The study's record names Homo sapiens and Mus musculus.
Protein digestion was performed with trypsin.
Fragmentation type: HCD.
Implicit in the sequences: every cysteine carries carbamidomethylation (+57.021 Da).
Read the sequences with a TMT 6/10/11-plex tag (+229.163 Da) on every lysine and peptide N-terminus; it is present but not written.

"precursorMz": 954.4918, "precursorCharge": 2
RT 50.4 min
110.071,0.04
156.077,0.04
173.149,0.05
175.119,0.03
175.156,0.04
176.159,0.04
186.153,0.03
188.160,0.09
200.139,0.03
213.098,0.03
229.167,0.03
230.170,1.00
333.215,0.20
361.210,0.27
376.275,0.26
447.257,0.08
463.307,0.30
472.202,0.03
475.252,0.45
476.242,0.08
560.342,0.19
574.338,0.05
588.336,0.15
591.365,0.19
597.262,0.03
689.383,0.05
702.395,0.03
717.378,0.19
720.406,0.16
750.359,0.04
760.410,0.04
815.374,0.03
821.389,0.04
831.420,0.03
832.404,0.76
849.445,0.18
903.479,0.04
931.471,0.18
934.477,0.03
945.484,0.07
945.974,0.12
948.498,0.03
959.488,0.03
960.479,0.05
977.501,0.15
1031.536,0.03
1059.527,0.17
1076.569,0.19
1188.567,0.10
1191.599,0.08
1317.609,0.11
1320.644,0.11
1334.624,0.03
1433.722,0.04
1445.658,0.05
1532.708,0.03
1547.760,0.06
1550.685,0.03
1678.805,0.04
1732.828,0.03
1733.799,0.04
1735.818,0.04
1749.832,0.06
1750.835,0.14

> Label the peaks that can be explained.
376.28 is y1+ | 463.31 is y2+ | 591.37 is y3+ | 720.41 is y4+ | 849.45 is y5+ | 977.50 is y6+ | 1076.57 is y7+ | 1191.60 is y8+ | 1320.64 is y9+ | 1433.72 is y10+ | 1547.76 is y11+ | 361.21 is b1+ | 475.25 is b2+ | 588.34 is b3+ | 717.38 is b4+ | 832.40 is b5+ | 931.47 is b6+ | 1059.53 is b7+ | 1188.57 is b8+ | 1317.61 is b9+ | 1445.66 is b10+ | 1532.71 is b11+ | 574.34 is y3-NH3+ | 702.40 is y4-H2O+ | 959.49 is y6-H2O+ | 960.48 is y6-NH3+ | 815.37 is b5-NH3+ | 333.22 is a1+ | 447.26 is a2+ | 560.34 is a3+ | 689.38 is a4+ | 903.48 is a6+ | 1031.54 is a7+ | 945.48 is precursor-H2O++ | 945.97 is precursor-NH3++ | 472.20 is internal NIED | 230.17 is cleaved tag

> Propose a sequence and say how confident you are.
- MNIEDVQEEQSK 99%

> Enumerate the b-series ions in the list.
b1, b2, b3, b4, b5, b6, b7, b8, b9, b10 and b11.